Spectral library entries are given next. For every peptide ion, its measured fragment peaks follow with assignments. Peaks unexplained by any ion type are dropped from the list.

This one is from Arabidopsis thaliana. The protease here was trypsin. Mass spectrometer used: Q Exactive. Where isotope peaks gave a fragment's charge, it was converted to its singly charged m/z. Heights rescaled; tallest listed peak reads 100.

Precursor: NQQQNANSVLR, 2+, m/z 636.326
175.117 22 y_1
226.080 18 b_2-NH3
243.107 62 b_2
288.201 13 y_2
354.138 16 b_3-NH3
371.166 12 b_3
474.301 27 y_4
570.293 14 y_10-H2O^2
588.343 25 y_5
659.378 31 y_6
773.420 100 y_7
901.478 72 y_8
1029.537 84 y_9
Estimated confidence: near certain

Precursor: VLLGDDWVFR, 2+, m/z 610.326
120.080 12 imm(F)
159.091 1 imm(W)
175.118 6 y_1
185.164 38 a_2
213.159 24 b_2
286.138 1 internal LGD
322.185 2 y_2
421.255 1 y_3
607.332 24 y_4
722.359 19 y_5
837.385 8 y_6
894.406 70 y_7
1007.489 100 y_8
1120.579 8 y_9
Estimated confidence: near certain